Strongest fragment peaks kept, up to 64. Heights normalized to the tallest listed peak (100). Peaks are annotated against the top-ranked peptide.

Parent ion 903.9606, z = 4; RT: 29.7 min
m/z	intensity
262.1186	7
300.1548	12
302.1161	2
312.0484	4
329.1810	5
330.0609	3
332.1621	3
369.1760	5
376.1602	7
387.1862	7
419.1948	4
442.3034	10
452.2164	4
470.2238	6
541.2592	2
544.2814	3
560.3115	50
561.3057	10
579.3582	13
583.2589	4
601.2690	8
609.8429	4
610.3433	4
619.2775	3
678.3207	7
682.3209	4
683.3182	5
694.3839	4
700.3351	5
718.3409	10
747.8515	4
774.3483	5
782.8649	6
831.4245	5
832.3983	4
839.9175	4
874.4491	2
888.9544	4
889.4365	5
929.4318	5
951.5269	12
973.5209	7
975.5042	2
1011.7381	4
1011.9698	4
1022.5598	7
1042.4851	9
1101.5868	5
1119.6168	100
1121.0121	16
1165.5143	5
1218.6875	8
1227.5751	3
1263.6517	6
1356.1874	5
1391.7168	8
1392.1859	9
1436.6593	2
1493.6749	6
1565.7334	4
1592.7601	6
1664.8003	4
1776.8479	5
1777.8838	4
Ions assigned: b3 = 300.1548 | internal SLQ = 329.1810 | internal TMV = 332.1621 | b4-H2O = 369.1760 | b4 = 387.1862 | internal STMV = 419.1948 | y4 = 442.3034 | b5-H2O = 470.2238 | internal PAGSLD = 541.2592 | y11 2+ = 560.3115 | y5 = 579.3582 | b6-H2O = 601.2690 | y12 2+ = 609.8429 | y12 2+ 13C = 610.3433 | b6 = 619.2775 | y6 = 694.3839 | b7-H2O = 700.3351 | b7 = 718.3409 | b8 = 831.4245 | y9 = 951.5269 | y10 = 1022.5598 | y11-H2O = 1101.5868 | y11 = 1119.6168 | y12 = 1218.6875 | y26 2+ = 1356.1874 | y27 2+ = 1391.7168
Match: DALSTMVLAGESDTGADRIYSLQVPAGSLDHPVVK, 0.90
Formula: C156H254N42O54S
Monoisotopic mass: 3611.8141 Da
Bonds covered: 13 of 34
Precursor neutral mass: 3611.813 Da

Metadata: Organism: Caulobacter vibrioides NA1000. The sample: strain: NA1000; material: cells; genotype: wild type; time: exponential phase; medium: PYE; extract: SCX fraction, IMAC phosphopeptide enrichment. The proteins underwent trypsin digestion. Instrument: Q Exactive, HCD.